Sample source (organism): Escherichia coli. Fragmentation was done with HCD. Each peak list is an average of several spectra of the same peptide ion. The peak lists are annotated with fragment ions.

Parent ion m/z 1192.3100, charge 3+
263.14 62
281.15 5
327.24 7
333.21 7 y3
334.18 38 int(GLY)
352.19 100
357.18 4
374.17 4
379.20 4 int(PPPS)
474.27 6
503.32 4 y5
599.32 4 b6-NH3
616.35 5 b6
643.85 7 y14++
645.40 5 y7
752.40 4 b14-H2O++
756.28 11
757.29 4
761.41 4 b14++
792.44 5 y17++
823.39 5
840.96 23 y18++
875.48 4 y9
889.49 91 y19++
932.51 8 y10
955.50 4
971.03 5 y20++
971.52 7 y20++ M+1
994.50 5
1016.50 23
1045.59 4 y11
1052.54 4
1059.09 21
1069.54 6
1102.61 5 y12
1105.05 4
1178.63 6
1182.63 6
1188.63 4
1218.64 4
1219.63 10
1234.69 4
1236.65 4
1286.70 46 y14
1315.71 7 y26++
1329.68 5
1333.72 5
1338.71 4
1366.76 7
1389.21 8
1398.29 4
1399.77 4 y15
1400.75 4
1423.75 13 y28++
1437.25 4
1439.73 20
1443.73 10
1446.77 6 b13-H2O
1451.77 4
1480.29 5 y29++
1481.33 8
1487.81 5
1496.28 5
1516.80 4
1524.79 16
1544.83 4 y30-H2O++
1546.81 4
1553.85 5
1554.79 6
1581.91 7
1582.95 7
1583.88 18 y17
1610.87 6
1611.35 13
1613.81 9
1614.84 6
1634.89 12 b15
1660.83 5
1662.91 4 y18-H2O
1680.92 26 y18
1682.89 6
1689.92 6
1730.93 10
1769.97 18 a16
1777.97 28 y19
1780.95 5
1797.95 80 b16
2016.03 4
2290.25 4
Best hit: AIGINFIDTYIRSGLYPPPSLPSGLGTEAAGIVSK, 0.99
Modifications: none | Elemental formula: C164H260N40O49 | Calculated mass: 3573.9083 Da | Share of listed intensity explained: 49% | Bonds covered: 17 of 34 | Protein: Quinone oxidoreductase 1 (qorA, P28304) | Order not fixed by the main ion series: A1-F6, D8-T9, Y10-G14, P19-S20, P22-S23, T27-E28, G31-I32, V33-K35